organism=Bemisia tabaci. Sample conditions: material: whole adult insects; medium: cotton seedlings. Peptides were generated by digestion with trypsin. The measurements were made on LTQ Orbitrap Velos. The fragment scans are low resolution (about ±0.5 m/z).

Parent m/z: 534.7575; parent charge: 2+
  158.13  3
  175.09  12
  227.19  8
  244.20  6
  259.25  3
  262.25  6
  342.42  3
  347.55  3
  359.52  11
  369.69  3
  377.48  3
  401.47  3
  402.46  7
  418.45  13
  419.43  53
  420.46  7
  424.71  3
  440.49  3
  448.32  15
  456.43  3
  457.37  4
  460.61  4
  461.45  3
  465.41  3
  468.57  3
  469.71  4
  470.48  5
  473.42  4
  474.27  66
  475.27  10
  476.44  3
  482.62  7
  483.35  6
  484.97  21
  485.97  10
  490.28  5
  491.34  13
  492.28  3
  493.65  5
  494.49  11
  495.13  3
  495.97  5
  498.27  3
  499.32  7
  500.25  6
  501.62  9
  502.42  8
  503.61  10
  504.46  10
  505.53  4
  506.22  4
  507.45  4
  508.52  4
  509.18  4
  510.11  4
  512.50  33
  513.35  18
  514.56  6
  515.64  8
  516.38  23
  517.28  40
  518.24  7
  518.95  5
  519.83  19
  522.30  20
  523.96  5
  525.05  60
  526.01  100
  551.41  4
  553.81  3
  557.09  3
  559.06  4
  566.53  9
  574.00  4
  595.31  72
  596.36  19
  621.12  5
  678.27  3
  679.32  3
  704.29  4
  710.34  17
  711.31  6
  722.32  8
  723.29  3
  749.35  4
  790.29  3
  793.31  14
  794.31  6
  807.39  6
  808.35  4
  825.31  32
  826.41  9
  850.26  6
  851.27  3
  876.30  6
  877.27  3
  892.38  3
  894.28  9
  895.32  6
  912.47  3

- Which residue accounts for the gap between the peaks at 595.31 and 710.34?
  Measured gap 115.03 versus residue mass 115.03: a match to aspartate (D).

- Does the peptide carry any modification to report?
  None to report.

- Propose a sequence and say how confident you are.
  SRDDFTATR, 99%

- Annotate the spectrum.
  526.01 -> p-H2O++, 595.31 -> y5, 474.27 -> b4, 825.31 -> y7, 596.36 -> y5 isotope, 710.34 -> y6, 448.32 -> y4, 793.31 -> b7, 491.34 -> y8++, 175.09 -> y1, 475.27 -> b4 isotope, 894.28 -> b8, 826.41 -> y7 isotope, 227.19 -> b2-NH3, 722.32 -> b6, 895.32 -> b8 isotope, 711.31 -> y6 isotope, 244.20 -> b2, 794.31 -> b7 isotope, 807.39 -> y7-H2O, 704.29 -> b6-H2O, 158.13 -> y1-NH3, 723.29 -> b6 isotope

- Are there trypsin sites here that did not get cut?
  Number missed: 1, directly after R2.

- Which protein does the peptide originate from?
  Titin (BEMITA_LOCUS10441, A0A9P0CAV9), residues 4063 to 4071.